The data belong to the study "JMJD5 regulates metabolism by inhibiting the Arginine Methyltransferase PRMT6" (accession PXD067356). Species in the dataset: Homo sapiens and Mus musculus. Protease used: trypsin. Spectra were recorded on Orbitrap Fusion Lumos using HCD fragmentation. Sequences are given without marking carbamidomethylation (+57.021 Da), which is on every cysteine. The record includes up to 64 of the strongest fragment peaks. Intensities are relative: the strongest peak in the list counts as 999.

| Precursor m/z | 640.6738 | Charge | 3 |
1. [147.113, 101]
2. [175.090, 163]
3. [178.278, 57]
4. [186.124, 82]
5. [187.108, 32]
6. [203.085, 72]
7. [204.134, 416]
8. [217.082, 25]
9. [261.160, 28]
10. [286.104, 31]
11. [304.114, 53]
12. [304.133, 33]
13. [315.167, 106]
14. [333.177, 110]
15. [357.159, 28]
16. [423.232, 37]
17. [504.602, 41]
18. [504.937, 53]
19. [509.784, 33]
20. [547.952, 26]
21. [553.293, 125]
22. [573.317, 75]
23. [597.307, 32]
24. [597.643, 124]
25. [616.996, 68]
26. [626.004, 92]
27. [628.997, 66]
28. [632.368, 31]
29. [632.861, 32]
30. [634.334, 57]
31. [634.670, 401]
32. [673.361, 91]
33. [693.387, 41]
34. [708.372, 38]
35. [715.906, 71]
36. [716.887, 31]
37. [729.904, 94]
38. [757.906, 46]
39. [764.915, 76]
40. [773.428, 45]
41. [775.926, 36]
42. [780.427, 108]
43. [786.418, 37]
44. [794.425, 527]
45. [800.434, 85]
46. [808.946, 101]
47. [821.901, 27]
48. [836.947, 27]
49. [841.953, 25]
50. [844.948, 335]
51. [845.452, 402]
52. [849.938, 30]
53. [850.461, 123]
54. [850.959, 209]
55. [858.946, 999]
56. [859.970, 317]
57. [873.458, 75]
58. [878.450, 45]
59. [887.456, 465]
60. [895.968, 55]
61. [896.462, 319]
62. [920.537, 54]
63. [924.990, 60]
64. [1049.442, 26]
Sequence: AMTALARFRQAQLEEGK, 0.99
Modified residues: none | Calculated mass: 1919.0047 Da | Precursor mass error: -2.7 ppm | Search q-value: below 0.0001 | Stretches of unproven order: A6-R9, Q10-Q12
Assignments: 858.946 = b15++, 794.425 = b14++, 887.456 = b16++, 204.134 = y2, 634.670 = prec-H2O+++, 850.959 = y15-NH3++, 175.090 = a2, 850.461 = y15-H2O++, 333.177 = y3, 315.167 = y3-H2O, 147.113 = y1, 808.946 = y14++, 729.904 = b13++, 673.361 = b12++, 800.434 = y14-NH3++, 186.124 = y2-H2O, 764.915 = y13-NH3++, 573.317 = y15+++, 203.085 = b2, 616.996 = y16+++, 924.990 = y16++, 878.450 = b16-H2O++, 773.428 = y13++, 708.372 = y12-NH3++, 509.784 = b9++, 304.133 = b3, 187.108 = y2-NH3, 716.887 = y12++, 849.938 = b15-H2O++, 357.159 = b4-H2O